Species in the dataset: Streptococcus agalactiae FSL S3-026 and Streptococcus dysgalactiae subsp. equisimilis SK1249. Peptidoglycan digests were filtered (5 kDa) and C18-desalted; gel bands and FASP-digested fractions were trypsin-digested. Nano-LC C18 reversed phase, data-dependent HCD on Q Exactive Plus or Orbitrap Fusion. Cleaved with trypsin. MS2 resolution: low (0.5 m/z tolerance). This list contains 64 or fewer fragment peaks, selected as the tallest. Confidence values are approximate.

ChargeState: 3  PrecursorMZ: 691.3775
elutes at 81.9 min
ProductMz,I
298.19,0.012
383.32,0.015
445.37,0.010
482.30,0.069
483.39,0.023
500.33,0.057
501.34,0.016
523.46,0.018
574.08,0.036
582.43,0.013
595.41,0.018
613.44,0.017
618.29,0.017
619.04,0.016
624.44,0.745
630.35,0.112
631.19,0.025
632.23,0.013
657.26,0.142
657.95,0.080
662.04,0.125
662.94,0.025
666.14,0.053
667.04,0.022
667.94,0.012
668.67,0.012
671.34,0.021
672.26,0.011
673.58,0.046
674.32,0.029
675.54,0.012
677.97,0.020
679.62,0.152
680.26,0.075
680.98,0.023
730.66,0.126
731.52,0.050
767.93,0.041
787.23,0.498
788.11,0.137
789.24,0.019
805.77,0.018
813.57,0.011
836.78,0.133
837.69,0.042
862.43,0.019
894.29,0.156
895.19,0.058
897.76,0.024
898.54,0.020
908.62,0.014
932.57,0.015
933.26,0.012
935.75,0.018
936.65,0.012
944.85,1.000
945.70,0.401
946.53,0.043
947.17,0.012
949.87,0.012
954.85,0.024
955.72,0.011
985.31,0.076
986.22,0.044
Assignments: 574.08 (y(10)^2), 666.14 (y(12)^2), 730.66 (y(13)^2), 787.23 (y(14)^2), 836.78 (y(15)^2), 894.29 (y(16)^2), 944.85 (y(17)^2), 500.33 (b(5)), 482.30 (b(5)-18), 630.35 (y(11)^2 or y(17)^3), 657.26 (y(12)-18^2 or y(12)-17^2), 662.04 (y(18)-18^3 or y(18)-17^3), 483.39 (b(5)-18 iso1), 501.34 (b(5) iso1)
Sequence: ALTDVIEAITFSTQHLANK
Confidence: high, 90%
PTMs: none | Calculated monoisotopic mass: 2071.0950 Da | Termini: one end was not made by the enzyme | Order not shown by the fragments: A1-L2, A8-I9, T10-K19